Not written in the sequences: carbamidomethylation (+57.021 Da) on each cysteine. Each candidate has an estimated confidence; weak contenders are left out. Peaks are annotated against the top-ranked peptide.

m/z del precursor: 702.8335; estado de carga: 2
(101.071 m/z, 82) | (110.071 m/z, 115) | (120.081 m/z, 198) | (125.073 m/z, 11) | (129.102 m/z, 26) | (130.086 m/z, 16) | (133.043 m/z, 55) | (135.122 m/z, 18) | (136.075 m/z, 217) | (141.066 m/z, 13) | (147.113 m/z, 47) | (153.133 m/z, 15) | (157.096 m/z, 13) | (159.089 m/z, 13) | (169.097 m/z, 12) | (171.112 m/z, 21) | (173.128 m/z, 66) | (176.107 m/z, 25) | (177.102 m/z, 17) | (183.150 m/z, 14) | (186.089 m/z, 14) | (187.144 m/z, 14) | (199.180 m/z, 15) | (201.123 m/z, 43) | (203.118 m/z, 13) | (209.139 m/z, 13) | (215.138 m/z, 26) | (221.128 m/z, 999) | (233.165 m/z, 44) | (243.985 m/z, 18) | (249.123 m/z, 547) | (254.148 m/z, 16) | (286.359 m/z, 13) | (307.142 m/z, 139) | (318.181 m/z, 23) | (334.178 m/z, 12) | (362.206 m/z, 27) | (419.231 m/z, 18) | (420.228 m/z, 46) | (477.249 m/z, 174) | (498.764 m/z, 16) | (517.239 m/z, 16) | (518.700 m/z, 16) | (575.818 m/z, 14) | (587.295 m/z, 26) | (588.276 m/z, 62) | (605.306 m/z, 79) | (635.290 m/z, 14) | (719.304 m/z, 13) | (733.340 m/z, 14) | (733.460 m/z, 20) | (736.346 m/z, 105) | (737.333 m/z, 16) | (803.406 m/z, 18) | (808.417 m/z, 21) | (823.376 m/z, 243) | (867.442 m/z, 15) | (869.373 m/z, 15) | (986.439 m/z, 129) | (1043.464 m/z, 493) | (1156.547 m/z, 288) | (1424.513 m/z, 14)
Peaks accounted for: 147.113 y1 +K | 307.142 y2 +C | 420.228 y3 +L | 477.249 y4 +G | 605.306 y5 +Q | 736.346 y6 +M | 823.376 y7 +S | 986.439 y8 +Y | 1043.464 y9 +G | 1156.547 y10 +L | 249.123 b2 +TF | 362.206 b3 +L | 419.231 b4 +G | 129.102 y1-18 | 130.086 y1-17 | 588.276 y5-17 | 221.128 a2 | 171.112 LG internal | 186.089 QG internal | 318.181 FLG internal | 334.178 LGY internal | 101.071 immonium Q | 120.081 immonium F | 133.043 immonium C(cam) | 136.075 immonium Y
Assignment: TFLGYSMQGLCK (secure)
Modifications: only the fixed ones | Calculated monoisotopic mass: 1403.6577 Da | Cleavages seen: 10 of 11 | Protein: Solute carrier family 25 member 3 (SLC25A3, Q00325) | Location: 126-137

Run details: The sample analysed here came from Homo sapiens. Experimental condition: strain: HCA2-hTert; material: primary fibroblasts; genotype: ATG7 knockout; treatment: heavy SILAC labeling (13C6 Arg, 13C6 Lys); time: 6 days of labeling; medium: SILAC MEM with 15% dialyzed FBS; setting: confluent quiescent culture. The method of fragmentation was HCD.